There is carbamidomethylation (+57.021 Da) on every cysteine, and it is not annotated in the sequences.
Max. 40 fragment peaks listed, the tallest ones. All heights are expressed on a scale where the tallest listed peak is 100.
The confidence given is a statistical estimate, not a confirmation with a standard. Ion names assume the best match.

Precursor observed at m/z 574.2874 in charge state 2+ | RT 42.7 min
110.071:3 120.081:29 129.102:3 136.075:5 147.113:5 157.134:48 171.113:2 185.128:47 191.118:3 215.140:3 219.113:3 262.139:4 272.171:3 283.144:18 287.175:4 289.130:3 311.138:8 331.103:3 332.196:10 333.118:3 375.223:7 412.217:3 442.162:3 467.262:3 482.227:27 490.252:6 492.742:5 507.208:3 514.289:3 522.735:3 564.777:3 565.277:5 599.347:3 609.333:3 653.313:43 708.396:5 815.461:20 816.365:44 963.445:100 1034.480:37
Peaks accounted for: 120.081 immonium F; 129.102 y1-H2O+; 136.075 immonium Y; 147.113 y1+; 157.134 a2+; 185.128 b2+; 191.118 internal-AF-CO; 219.113 internal-AF; 262.139 y2+; 283.144 internal-FY-CO; 311.138 internal-FY; 332.196 b3+; 375.223 y3+; 442.162 internal-YYD; 482.227 y7++; 490.252 y4+; 507.208 internal-YDLD; 565.277 prec-H2O++; 653.313 y5+; 963.445 y7+; 1034.480 y8+
Likeliest peptide: LAFYYDLDK
Estimated confidence: 99%
Theoretical neutral mass: 1146.5597 Da | Precursor mass error: +0.5 ppm | Explained intensity: 78% | Bonds covered: 8 of 8 | Stretches of unproven order: none

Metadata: Sample conditions: run type: standard. The fragments were produced by HCD. Material: synthetic peptides.